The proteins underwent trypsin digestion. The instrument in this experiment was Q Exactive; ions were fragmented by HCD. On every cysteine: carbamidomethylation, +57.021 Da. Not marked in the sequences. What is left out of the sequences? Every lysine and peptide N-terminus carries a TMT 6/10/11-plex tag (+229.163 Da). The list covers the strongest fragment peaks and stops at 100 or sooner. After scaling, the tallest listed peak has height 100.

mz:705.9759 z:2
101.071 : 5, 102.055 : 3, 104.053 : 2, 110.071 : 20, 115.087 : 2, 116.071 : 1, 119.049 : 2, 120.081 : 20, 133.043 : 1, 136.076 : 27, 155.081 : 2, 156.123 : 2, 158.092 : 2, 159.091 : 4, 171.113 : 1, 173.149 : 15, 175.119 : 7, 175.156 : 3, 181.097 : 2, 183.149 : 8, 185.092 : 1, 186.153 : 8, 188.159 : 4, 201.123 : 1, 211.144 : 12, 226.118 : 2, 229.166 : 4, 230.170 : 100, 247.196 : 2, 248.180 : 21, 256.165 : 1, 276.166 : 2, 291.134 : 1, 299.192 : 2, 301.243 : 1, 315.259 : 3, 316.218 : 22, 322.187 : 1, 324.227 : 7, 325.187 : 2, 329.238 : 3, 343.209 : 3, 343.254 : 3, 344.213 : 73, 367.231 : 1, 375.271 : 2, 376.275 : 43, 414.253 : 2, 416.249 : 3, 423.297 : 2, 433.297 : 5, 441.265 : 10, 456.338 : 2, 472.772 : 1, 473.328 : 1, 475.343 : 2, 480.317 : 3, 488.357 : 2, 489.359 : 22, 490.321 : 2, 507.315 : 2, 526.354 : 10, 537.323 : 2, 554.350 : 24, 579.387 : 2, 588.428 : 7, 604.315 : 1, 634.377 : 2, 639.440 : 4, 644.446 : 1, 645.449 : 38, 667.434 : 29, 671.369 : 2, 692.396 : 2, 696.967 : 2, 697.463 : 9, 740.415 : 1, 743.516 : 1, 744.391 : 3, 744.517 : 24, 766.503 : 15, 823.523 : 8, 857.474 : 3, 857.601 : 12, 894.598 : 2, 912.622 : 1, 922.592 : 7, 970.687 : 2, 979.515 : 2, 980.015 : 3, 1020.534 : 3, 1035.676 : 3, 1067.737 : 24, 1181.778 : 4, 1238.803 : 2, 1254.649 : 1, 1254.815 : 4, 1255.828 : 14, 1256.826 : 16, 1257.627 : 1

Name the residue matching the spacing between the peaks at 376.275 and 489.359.
The two peaks differ by 113.084; this matches leucine or isoleucine (L/I), residue mass 113.084.

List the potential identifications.
  NPLLVGVLK - confident

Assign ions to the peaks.
183.149 int(PL-CO), 211.144 int(PL), 230.170 cleaved tag, 256.165 int(VGV), 316.218 a1, 324.227 int(PLL), 344.213 b1, 376.275 y1, 423.297 int(PLLV), 441.265 b2, 480.317 int(PLLVG), 489.359 y2, 526.354 a3, 537.323 b3-NH3, 554.350 b3, 579.387 int(PLLVGV), 588.428 y3, 639.440 a4, 645.449 y4, 667.434 b4, 696.967 precursor-H2O(2+), 697.463 precursor-NH3(2+), 744.517 y5, 766.503 b5, 823.523 b6, 857.601 y6, 894.598 a7, 922.592 b7, 970.687 y7, 1035.676 b8, 1067.737 y8